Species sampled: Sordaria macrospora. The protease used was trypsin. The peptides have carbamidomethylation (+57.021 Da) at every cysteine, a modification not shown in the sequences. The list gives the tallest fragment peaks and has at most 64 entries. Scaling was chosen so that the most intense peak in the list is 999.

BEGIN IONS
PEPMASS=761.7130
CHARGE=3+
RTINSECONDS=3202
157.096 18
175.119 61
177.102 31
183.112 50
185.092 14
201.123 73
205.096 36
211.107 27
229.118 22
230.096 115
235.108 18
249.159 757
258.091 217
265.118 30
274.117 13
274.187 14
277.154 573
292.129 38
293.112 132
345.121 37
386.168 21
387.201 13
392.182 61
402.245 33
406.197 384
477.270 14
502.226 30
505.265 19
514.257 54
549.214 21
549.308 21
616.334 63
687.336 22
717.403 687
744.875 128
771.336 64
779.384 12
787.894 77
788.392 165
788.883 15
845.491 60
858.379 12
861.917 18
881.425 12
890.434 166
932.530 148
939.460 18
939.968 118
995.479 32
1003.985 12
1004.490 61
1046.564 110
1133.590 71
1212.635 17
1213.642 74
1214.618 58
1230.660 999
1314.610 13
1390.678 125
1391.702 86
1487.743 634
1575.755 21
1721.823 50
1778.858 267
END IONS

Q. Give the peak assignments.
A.
175.12	y1
274.19	y2
402.25	y3
549.31	y4
717.40	y6
845.49	y7
932.53	y8
1046.56	y9
1133.59	y10
1230.66	y11
1390.68	y12
1487.74	y13
787.89	y14^2+
1721.82	y15
1778.86	y16
939.46	y17^2+
1003.99	y18^2+
277.15	b2
406.20	b3
505.27	b4
1212.64	y11-H2O
1213.64	y11-NH3
687.34	y12-NH3^2+
779.38	y14-NH3^2+
881.43	y16-NH3^2+
995.48	y18-NH3^2+
249.16	a2
477.27	a4
157.10	int VG
177.10	int GF-CO
185.09	int SP
201.12	int EV-CO
205.10	int GF
211.11	int EV-H2O
229.12	int EV
230.10	int PC-CO
235.11	int FS
258.09	int PC
265.12	int YE-CO
274.12	int GFS-H2O
292.13	int GFS
293.11	int YE
345.12	int SPC
386.17	int PSNS
392.18	int YEV
514.26	int PSNSK

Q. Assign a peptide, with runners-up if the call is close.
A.
1) LYEVGFSPCPSNSKPAFQVR	near certain, 99%

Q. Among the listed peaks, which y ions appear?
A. y1, y2, y3, y4, y6, y7, y8, y9, y10, y11, y12, y13, y14, y15, y16, y17 and y18.

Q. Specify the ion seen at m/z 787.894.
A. Assignment for m/z 787.894: y14^2+, i.e. the last 14 residues (SPCPSNSKPAFQVR), charge 2+.

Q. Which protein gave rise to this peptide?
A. Glycylpeptide N-tetradecanoyltransferase (SMACR_07452, A0A8S8ZCQ8), residues 351 to 370.

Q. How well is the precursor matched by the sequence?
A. Calculated m/z 761.7124 implies an error of +0.8 ppm.